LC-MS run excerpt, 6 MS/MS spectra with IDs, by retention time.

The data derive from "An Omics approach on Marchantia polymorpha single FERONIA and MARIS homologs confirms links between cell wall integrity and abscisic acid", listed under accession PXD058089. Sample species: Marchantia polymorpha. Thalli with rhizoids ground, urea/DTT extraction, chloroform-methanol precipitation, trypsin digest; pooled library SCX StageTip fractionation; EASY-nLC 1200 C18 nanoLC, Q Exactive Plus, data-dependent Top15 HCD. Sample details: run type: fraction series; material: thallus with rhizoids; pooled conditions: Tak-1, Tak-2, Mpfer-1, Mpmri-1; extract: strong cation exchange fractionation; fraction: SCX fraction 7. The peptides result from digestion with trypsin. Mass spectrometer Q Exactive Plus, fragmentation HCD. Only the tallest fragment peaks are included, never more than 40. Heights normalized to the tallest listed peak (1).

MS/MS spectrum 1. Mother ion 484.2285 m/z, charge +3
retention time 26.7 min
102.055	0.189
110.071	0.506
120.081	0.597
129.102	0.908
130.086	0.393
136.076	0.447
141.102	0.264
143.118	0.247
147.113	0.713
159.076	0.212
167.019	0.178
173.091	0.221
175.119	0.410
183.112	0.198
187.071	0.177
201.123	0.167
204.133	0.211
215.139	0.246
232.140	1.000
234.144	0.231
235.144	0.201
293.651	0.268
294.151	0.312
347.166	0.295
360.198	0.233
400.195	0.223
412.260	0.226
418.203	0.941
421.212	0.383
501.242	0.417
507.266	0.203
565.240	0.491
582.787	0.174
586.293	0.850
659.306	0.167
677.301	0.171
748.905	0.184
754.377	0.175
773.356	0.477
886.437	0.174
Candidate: VYHSTANLM[+15.9949]ADGR
Probability: 0.99
Next best: none close
Mass error: -2.3 ppm
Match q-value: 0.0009
Order not shown by the fragments: V1-H3, S4-A6
Interpreted peaks:
102.055	0.189 ?
110.071	0.506 imm H
120.081	0.597 ?
129.102	0.908 ?
130.086	0.393 ?
136.076	0.447 imm Y
141.102	0.264 ?
143.118	0.247 ?
147.113	0.713 ?
159.076	0.212 ?
167.019	0.178 ?
173.091	0.221 ?
175.119	0.410 y1+
183.112	0.198 ?
187.071	0.177 ?
201.123	0.167 ?
204.133	0.211 ?
215.139	0.246 ?
232.140	1.000 y2+
234.144	0.231 ?
235.144	0.201 a2+
293.651	0.268 ?
294.151	0.312 ?
347.166	0.295 y3+
360.198	0.233 ?
400.195	0.223 b3+
412.260	0.226 ?
418.203	0.941 y4+
421.212	0.383 ?
501.242	0.417 y5-CH4SO+
507.266	0.203 ?
565.240	0.491 y5+
582.787	0.174 ?
586.293	0.850 ?
659.306	0.167 b6+
677.301	0.171 ?
748.905	0.184 ?
754.377	0.175 ?
773.356	0.477 b7+
886.437	0.174 b8+

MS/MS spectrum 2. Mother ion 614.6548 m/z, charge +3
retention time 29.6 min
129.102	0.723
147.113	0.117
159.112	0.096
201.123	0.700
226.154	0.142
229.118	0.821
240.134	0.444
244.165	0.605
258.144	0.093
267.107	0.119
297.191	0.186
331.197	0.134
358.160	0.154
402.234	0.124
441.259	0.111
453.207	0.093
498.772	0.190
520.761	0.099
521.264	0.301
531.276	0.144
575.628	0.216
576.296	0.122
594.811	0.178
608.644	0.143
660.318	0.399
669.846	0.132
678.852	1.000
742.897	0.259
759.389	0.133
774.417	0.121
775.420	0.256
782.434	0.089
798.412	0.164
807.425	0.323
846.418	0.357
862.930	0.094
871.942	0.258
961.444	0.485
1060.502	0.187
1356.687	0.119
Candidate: VEEKPAKVDSVEEASPK
Probability: 0.99
Next best: none close
Mass error: +0.4 ppm
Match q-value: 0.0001
Order not shown by the fragments: P5-A6
Interpreted peaks:
129.102	0.723 y1-H2O+
147.113	0.117 y1+
159.112	0.096 ?
201.123	0.700 a2+
226.154	0.142 y2-H2O+
229.118	0.821 b2+
240.134	0.444 internal EK-H2O
244.165	0.605 y2+
258.144	0.093 internal EK
267.107	0.119 ?
297.191	0.186 internal KPA
331.197	0.134 y3+
358.160	0.154 b3+
402.234	0.124 y4+
441.259	0.111 b8++
453.207	0.093 ?
498.772	0.190 b9++
520.761	0.099 ?
521.264	0.301 ?
531.276	0.144 y5+
575.628	0.216 ?
576.296	0.122 ?
594.811	0.178 y11++
608.644	0.143 parent-H2O+++
660.318	0.399 y6+
669.846	0.132 y13-H2O++
678.852	1.000 y13++
742.897	0.259 y14++
759.389	0.133 y7+
774.417	0.121 ?
775.420	0.256 ?
782.434	0.089 b7+
798.412	0.164 y15-H2O++
807.425	0.323 y15++
846.418	0.357 y8+
862.930	0.094 y16-H2O++
871.942	0.258 y16++
961.444	0.485 y9+
1060.502	0.187 ?
1356.687	0.119 y13+

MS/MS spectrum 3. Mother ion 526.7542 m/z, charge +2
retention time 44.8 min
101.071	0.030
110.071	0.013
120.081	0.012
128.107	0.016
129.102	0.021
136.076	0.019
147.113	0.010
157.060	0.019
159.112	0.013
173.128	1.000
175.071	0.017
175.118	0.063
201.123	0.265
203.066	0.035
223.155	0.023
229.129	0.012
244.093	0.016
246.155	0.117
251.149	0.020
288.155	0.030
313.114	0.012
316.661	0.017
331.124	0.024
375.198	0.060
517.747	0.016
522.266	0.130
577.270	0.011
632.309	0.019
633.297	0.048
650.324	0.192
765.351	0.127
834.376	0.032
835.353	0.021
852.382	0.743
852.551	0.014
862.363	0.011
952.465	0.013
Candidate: SLSDQFEAR
Probability: 0.99
Next best: none close
Mass error: +0.4 ppm
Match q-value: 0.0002
Order not shown by the fragments: S1-L2
Interpreted peaks:
101.071	0.030 imm Q
110.071	0.013 ?
120.081	0.012 imm F
128.107	0.016 ?
129.102	0.021 ?
136.076	0.019 ?
147.113	0.010 ?
157.060	0.019 ?
159.112	0.013 ?
173.128	1.000 a2+
175.071	0.017 internal SD-CO
175.118	0.063 y1+
201.123	0.265 b2+
203.066	0.035 internal SD
223.155	0.023 ?
229.129	0.012 y2-NH3+
244.093	0.016 internal DQ
246.155	0.117 y2+
251.149	0.020 ?
288.155	0.030 b3+
313.114	0.012 internal SDQ-H2O
316.661	0.017 y5-H2O++
331.124	0.024 internal SDQ
375.198	0.060 y3+
517.747	0.016 parent-H2O++
522.266	0.130 y4+
577.270	0.011 ?
632.309	0.019 y5-H2O+
633.297	0.048 y5-NH3+
650.324	0.192 y5+
765.351	0.127 y6+
834.376	0.032 y7-H2O+
835.353	0.021 y7-NH3+
852.382	0.743 y7+
852.551	0.014 ?
862.363	0.011 ?
952.465	0.013 ?

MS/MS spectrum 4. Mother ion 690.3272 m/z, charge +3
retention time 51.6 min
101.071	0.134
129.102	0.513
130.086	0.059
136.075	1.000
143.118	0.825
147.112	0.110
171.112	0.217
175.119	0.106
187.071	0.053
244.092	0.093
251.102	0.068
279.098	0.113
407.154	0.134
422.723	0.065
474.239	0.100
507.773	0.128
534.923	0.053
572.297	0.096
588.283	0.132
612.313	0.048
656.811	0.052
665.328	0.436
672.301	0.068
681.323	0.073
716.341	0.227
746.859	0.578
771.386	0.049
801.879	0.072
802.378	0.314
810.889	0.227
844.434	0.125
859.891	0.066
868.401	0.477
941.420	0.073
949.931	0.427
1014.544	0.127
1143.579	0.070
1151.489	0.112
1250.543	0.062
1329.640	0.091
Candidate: GIYDQYGEEGLKQNGGGQR
Probability: 0.99
Next best: none close
Mass error: -0.6 ppm
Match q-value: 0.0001
Order not shown by the fragments: G1-I2, G7-E8, G10-L11, G15-Q18
Interpreted peaks:
101.071	0.134 imm Q
129.102	0.513 ?
130.086	0.059 ?
136.075	1.000 imm Y
143.118	0.825 a2+
147.112	0.110 ?
171.112	0.217 b2+
175.119	0.106 y1+
187.071	0.053 internal GE
244.092	0.093 internal DQ
251.102	0.068 internal YD-CO
279.098	0.113 internal YD
407.154	0.134 internal YDQ
422.723	0.065 y8++
474.239	0.100 y5+
507.773	0.128 y10++
534.923	0.053 ?
572.297	0.096 y11++
588.283	0.132 y6+
612.313	0.048 ?
656.811	0.052 y13-NH3++
665.328	0.436 y13++
672.301	0.068 ?
681.323	0.073 ?
716.341	0.227 y7+
746.859	0.578 y14++
771.386	0.049 ?
801.879	0.072 y15-H2O++
802.378	0.314 y15-NH3++
810.889	0.227 y15++
844.434	0.125 y8+
859.891	0.066 y16-NH3++
868.401	0.477 y16++
941.420	0.073 y17-NH3++
949.931	0.427 y17++
1014.544	0.127 y10+
1143.579	0.070 y11+
1151.489	0.112 ?
1250.543	0.062 ?
1329.640	0.091 y13+

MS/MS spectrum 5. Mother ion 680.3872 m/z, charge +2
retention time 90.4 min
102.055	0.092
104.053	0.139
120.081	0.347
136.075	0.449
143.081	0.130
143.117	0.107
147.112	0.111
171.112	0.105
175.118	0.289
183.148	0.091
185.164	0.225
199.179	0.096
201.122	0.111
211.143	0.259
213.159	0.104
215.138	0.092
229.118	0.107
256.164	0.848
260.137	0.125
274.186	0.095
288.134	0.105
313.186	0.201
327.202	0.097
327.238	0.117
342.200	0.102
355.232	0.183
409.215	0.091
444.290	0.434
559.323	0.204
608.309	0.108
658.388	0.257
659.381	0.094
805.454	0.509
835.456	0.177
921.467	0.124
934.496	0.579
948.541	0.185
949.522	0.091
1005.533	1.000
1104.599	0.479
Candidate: AAIVAEFVDGIVR
Probability: 0.99
Next best: none close
Mass error: +3.0 ppm
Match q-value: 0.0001
Order not shown by the fragments: G10-I11
Interpreted peaks:
102.055	0.092 imm E
104.053	0.139 ?
120.081	0.347 imm F
136.075	0.449 ?
143.081	0.130 b2+
143.117	0.107 internal VA-CO
147.112	0.111 ?
171.112	0.105 internal VA
175.118	0.289 y1+
183.148	0.091 ?
185.164	0.225 internal IV-CO
199.179	0.096 ?
201.122	0.111 ?
211.143	0.259 ?
213.159	0.104 internal IV
215.138	0.092 ?
229.118	0.107 ?
256.164	0.848 b3+
260.137	0.125 ?
274.186	0.095 y2+
288.134	0.105 ?
313.186	0.201 ?
327.202	0.097 ?
327.238	0.117 a4+
342.200	0.102 ?
355.232	0.183 b4+
409.215	0.091 ?
444.290	0.434 y4+
559.323	0.204 y5+
608.309	0.108 ?
658.388	0.257 y6+
659.381	0.094 ?
805.454	0.509 y7+
835.456	0.177 ?
921.467	0.124 ?
934.496	0.579 y8+
948.541	0.185 ?
949.522	0.091 ?
1005.533	1.000 y9+
1104.599	0.479 y10+

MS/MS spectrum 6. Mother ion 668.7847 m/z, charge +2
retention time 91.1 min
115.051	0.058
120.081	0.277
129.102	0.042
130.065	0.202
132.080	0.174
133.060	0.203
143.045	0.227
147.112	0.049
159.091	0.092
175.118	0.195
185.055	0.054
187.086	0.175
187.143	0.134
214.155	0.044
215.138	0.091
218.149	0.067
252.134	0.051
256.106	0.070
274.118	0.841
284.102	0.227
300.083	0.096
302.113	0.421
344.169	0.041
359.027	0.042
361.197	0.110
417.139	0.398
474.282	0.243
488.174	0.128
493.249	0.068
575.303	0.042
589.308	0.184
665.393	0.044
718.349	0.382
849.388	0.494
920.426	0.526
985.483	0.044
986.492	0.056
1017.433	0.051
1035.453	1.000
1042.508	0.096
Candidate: DWDAMEDLWR
Probability: 0.99
Next best: none close
Mass error: -0.4 ppm
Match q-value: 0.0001
Order not shown by the fragments: D1-W2
Interpreted peaks:
115.051	0.058 ?
120.081	0.277 ?
129.102	0.042 ?
130.065	0.202 ?
132.080	0.174 ?
133.060	0.203 ?
143.045	0.227 ?
147.112	0.049 ?
159.091	0.092 imm W
175.118	0.195 y1+
185.055	0.054 ?
187.086	0.175 ?
187.143	0.134 ?
214.155	0.044 ?
215.138	0.091 ?
218.149	0.067 ?
252.134	0.051 ?
256.106	0.070 ?
274.118	0.841 a2+
284.102	0.227 b2-H2O+
300.083	0.096 ?
302.113	0.421 b2+
344.169	0.041 y2-NH3+
359.027	0.042 ?
361.197	0.110 y2+
417.139	0.398 b3+
474.282	0.243 y3+
488.174	0.128 b4+
493.249	0.068 ?
575.303	0.042 ?
589.308	0.184 y4+
665.393	0.044 ?
718.349	0.382 y5+
849.388	0.494 y6+
920.426	0.526 y7+
985.483	0.044 ?
986.492	0.056 ?
1017.433	0.051 ?
1035.453	1.000 y8+
1042.508	0.096 ?